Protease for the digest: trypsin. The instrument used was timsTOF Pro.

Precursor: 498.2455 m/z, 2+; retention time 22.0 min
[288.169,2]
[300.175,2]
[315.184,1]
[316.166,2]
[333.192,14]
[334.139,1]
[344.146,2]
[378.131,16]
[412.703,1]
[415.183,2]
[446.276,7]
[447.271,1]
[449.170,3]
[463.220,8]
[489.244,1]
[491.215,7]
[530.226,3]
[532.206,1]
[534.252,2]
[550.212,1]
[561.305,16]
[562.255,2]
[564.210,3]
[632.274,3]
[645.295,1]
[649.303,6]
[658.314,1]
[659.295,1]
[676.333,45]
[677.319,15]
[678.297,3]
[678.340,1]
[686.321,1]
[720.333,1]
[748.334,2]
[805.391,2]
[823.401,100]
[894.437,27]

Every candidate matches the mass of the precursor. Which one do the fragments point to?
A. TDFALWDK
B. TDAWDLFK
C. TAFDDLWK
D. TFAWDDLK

Candidate C. Counting the matched b and y ions gives 2 for A, 1 for B, 7 for C and 2 for D.

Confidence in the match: high, 99%
Fragment annotation:
333.192 y2
446.276 y3
561.305 y4
676.333 y5
823.401 y6
894.437 y7
550.212 b5
315.184 y2-H2O
316.166 y2-NH3
658.314 y5-H2O
805.391 y6-H2O
532.206 b5-H2O
645.295 b6-H2O
489.244 prec-H2O++
334.139 internal AFD
344.146 internal DDL
378.131 internal FDD
449.170 internal AFDD
491.215 internal FDDL
530.226 internal DDLW